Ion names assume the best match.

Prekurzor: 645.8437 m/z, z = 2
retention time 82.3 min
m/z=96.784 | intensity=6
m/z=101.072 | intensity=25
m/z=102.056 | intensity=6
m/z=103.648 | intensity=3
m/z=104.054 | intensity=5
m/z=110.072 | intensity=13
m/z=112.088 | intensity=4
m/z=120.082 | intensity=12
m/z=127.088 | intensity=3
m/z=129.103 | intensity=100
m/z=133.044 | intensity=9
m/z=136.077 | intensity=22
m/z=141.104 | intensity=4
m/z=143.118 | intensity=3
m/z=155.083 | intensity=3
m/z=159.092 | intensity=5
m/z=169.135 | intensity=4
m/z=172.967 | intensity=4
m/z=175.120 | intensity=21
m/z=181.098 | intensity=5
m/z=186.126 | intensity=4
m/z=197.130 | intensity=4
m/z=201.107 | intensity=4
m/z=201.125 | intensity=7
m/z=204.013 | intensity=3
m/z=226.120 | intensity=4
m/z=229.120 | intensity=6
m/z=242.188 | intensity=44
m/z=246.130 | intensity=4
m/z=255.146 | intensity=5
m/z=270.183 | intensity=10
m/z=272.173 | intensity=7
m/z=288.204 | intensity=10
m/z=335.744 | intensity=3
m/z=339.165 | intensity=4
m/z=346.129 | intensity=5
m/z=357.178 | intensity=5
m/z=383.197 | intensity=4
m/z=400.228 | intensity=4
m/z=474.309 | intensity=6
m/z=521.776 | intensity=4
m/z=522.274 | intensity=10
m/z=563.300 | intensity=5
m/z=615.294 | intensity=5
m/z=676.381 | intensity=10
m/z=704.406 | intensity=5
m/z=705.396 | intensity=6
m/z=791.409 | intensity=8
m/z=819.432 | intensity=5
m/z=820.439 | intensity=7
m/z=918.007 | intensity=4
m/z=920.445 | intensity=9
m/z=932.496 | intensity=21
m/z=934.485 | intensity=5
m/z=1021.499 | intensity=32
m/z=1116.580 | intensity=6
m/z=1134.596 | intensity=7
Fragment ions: 175.120: y(1), 288.204: y(2), 791.409: y(6), 920.445: y(7), 242.188: b(2), 1116.580: b(9), 400.228: y(3)-NH3, 101.072: immonium Q, 102.056: immonium E, 104.054: immonium M, 112.088: immonium R-NH3
Assignment: KLEEVM[Oxidation]QELR
Estimated probability: 99%
Calculated mass: 1289.6649 Da; Precursor mass error: +6.1 ppm; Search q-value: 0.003; Source protein: Coronin-1B (Coro1b, Q9WUM3); Location: 447-456; Species: Mus musculus; Neutral mass: 1289.673 Da; Cleavage: one end was not made by the enzyme

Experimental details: The sample was obtained from Mus musculus. Conditions of this sample: strain: AML12; material: extracellular vesicles from hepatocyte conditioned medium; genotype: wild type; medium: serum-free medium; time: 48 h conditioning; extract: ultracentrifugation EV pellet. The peptides come from proteins digested with trypsin. Mass spectrometer used: Q Exactive.